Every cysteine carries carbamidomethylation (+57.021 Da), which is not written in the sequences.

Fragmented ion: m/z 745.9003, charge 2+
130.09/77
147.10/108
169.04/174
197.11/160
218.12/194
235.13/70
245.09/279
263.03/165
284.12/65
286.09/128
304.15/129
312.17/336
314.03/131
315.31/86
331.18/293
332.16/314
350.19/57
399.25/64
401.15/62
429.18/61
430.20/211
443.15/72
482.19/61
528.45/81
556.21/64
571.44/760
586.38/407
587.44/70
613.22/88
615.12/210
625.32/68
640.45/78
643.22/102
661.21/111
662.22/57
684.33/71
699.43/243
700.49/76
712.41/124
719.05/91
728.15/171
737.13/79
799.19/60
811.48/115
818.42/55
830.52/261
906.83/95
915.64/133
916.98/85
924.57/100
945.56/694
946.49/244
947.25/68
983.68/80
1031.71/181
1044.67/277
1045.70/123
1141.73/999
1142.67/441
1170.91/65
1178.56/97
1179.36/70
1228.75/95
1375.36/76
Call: [+27.9949]-FSSPVDMLGVVLAK (confidence 0.85) or FS[+27.9949]SPVDMLGVVLAK (confidence 0.05)
Modified residues: formylation on the N-terminus
Formula: C68H111N15O20S
Error: +0.7 ppm
Taxon: Homo sapiens
Neutral mass: 1489.786 Da
Stretches of unproven order: F1-S2, G9-V10
Ions assigned (first sequence): y1 at 147.10, y2 at 218.12, y3 at 331.18, y4 at 430.20, y6 at 586.38, y7 at 699.43, y8 at 830.52, y9 at 945.56, y10 at 1044.67, y11 at 1141.73, y11(2+) at 571.44, y12 at 1228.75, y12(2+) at 615.12, b2 at 263.03, b6 at 661.21, y1-NH3 at 130.09, b2-H2O at 245.09, b3-H2O at 332.16, b4-H2O at 429.18, b6-H2O at 643.22, a2 at 235.13, y6 M+1 at 587.44, b6 M+1 at 662.22, y7 M+1 at 700.49, y9 M+1 at 946.49, y10 M+1 at 1045.70, y11 M+1 at 1142.67

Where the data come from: Taxon: Homo sapiens. Sample conditions: material: skeletal muscle biopsy; clinical group: healthy (no neuromuscular disorder); extract: whole tissue protein lysate, tryptic digest. The digestion used trypsin. Data were collected with HCD fragmentation on Orbitrap Fusion Lumos. Fragments were measured at unit resolution, so match them within 0.5 m/z.